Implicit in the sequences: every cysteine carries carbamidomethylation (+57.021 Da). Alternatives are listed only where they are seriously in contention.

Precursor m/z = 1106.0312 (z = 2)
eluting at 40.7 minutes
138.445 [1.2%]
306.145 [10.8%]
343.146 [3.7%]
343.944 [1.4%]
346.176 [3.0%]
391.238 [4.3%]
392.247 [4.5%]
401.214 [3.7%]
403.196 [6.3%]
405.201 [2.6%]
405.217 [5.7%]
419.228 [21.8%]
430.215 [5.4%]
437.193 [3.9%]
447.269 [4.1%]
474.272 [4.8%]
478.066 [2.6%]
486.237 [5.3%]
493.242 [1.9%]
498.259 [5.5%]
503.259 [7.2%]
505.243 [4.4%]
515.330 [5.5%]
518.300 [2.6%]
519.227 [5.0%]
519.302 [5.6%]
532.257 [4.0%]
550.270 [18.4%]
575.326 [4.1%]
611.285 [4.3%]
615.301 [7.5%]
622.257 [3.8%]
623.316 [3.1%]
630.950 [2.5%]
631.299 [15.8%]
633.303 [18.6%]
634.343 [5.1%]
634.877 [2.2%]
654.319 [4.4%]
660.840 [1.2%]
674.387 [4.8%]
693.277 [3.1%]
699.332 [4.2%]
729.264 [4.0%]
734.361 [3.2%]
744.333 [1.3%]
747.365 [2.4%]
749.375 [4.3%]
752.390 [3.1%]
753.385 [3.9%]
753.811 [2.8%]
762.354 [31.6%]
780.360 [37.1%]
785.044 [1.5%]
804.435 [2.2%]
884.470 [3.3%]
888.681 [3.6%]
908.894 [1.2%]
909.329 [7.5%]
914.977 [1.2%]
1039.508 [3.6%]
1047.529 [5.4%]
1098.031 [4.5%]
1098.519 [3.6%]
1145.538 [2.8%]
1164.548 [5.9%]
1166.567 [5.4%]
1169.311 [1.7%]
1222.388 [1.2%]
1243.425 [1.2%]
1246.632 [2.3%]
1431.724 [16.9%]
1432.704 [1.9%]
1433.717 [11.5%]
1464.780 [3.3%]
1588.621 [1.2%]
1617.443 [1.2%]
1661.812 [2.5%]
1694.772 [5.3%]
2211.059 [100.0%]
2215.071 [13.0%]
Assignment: SAFLMTEPAVASSDATNIETR
Confidence: 0.90
Lower-ranked matches: none found
Molecular formula: C93H151N25O35S; Calculated mass: 2210.0525 Da; Error: -2.1 ppm; Intensity explained: 37%; Backbone bonds with an ion: 8 of 20; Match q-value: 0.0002; Organism: Caulobacter vibrioides; Stretches of unproven order: S1-F3, T6-E7, P8-V10, A11-D14, A15-N17, E19-R21
Ions assigned:
780.360 → b(7)
762.354 → b(7)-H2O
419.228 → b(4)
633.303 → b(6)-H2O
550.270 → b(5)
1431.724 → y(14)
306.145 → b(3)
615.301 → y(5)-NH3
1164.548 → y(11)
405.217 → y(3)
1047.529 → b(10)
391.238 → a(4)
532.257 → b(5)-H2O
401.214 → b(4)-H2O
623.316 → y(12)-H2O^2+
518.300 → y(4)
1661.812 → y(16)
804.435 → y(7)

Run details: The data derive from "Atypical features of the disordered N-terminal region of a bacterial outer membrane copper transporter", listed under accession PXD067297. The analysed material came from Caulobacter vibrioides NA1000. Sample conditions: strain: NA1000; medium: PYE. Peptides were generated by digestion with trypsin. Spectra were acquired on timsTOF Pro.